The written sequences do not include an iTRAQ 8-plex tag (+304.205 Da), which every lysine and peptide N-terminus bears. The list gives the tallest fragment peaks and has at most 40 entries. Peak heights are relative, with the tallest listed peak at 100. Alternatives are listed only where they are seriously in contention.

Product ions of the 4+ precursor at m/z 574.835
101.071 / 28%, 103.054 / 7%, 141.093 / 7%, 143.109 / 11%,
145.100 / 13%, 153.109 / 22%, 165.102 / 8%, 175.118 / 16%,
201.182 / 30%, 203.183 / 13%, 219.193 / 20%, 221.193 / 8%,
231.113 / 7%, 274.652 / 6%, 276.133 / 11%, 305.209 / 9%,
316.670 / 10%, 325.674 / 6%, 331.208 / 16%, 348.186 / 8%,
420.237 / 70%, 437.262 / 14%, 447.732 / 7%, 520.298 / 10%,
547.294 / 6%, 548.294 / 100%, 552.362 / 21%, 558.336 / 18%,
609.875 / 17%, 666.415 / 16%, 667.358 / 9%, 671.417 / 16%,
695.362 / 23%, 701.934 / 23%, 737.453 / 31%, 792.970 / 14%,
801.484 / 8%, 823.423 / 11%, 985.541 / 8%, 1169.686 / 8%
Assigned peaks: 175.118 -> y1, 331.208 -> y3, 558.336 -> y5, 671.417 -> y6, 552.362 -> y7++, 609.875 -> y8++, 666.415 -> y9++, 701.934 -> y10++, 737.453 -> y11++, 801.484 -> y12++, 420.237 -> b1, 548.294 -> b2, 695.362 -> b3, 823.423 -> b4, 792.970 -> y12-NH3++, 520.298 -> a2, 276.133 -> internal QF, 101.071 -> Q immonium, 305.209 -> cleaved tag
Best match: DQFQAALDKINIGVR
Estimated probability: 99%
PTMs: only the fixed ones
Elemental formula: C88[13C]14H170N28[15N]2O29
Calculated mass: 2295.3160 Da
Explained intensity: 67%
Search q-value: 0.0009
Precursor neutral mass: 2295.311 Da

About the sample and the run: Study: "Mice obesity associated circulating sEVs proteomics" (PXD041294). Cleavage enzyme: trypsin. Instrument used: Q Exactive.